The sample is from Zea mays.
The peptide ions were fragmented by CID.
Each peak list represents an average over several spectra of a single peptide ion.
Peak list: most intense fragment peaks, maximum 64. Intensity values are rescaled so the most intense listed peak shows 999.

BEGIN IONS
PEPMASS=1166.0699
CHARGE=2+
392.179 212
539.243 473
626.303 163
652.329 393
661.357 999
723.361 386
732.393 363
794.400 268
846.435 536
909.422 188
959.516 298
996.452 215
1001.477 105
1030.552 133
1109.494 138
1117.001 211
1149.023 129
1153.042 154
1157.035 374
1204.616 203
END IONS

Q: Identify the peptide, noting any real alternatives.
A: DIYFIAADSMSSAINAPFLER [0.99]

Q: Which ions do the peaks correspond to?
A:
b3: 392.179
b4: 539.243
b5: 652.329
y5: 661.357
b6: 723.361
y6: 732.393
b7: 794.400
y7: 846.435
b8: 909.422
y8: 959.516
b9: 996.452
y9: 1030.552
y11: 1204.616

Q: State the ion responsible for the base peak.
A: The peak at m/z 661.357 comes from y5, that is, the last 5 residues (PFLER), charge 1+.

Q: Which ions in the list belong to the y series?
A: y5, y6, y7, y8, y9 and y11.

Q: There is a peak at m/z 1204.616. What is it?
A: The signal at m/z 1204.616 is annotated y11: the last 11 residues (SSAINAPFLER), charge 1+.

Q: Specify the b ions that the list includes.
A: b3, b4, b5, b6, b7, b8 and b9.